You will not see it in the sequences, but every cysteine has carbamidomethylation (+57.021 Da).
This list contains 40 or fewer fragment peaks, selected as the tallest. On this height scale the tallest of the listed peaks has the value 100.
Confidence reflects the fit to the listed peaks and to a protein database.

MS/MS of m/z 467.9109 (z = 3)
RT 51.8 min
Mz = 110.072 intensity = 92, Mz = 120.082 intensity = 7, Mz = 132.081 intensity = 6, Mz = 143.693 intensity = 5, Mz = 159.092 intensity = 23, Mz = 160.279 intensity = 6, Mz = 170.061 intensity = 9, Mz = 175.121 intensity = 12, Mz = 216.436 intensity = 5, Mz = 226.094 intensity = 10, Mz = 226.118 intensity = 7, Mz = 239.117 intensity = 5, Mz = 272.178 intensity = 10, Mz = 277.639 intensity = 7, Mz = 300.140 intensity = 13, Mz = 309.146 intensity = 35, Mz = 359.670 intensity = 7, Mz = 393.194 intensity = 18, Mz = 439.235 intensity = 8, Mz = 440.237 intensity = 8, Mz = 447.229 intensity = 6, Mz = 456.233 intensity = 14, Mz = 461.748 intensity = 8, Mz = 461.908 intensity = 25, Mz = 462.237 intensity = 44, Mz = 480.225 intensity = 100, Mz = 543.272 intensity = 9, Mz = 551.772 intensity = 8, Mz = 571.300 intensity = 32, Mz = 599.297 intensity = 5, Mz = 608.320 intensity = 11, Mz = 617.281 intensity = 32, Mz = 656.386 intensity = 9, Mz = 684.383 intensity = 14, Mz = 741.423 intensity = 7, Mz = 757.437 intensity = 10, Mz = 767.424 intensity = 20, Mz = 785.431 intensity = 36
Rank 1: WIRDITHSSMR, 0.99
Formula: C60H96N20O17S; Mass error: +9.0 ppm; Backbone bonds with an ion: 8 of 10; From protein: Collagen alpha-1(XII) chain isoform X1 (COL12A1, A0ABM5GDJ7); Taxon: Pogona vitticeps; Measured neutral mass: 1400.711 Da; Termini: one end was not made by the enzyme; Residues whose order the peaks leave open: R3-D4, S9-M10
Peak annotations: 480.23 is y4, 110.07 is H immonium, 462.24 is p-NH3+++, 785.43 is b6, 309.15 is y5++, 571.30 is b4, 617.28 is y5, 461.91 is p-H2O+++, 159.09 is W immonium, 767.42 is b6-H2O, 393.19 is y3, 684.38 is b5, 300.14 is y5-H2O++, 175.12 is y1, 608.32 is y10++, 272.18 is a2, 757.44 is a6, 656.39 is a5, 551.77 is y9++, 461.75 is b7++, 277.64 is b4-NH3++, 359.67 is y6++, 239.12 is internal-TH

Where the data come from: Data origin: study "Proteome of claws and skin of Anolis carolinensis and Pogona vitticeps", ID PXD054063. Organisms in this study: Anolis carolinensis and Pogona vitticeps. The study tests whether genes linked to claws (hair keratin homologs and epidermal differentiation complex genes EDYM1 and EDCCs) are expressed as proteins in lizard claws. Claws or claw-bearing toes and skin of the green anole and bearded dragon were compared by shotgun proteomics. Conditions of this sample: material: back skin. Protein digestion was performed with trypsin. Instrument and fragmentation method: Orbitrap Exploris 480, HCD.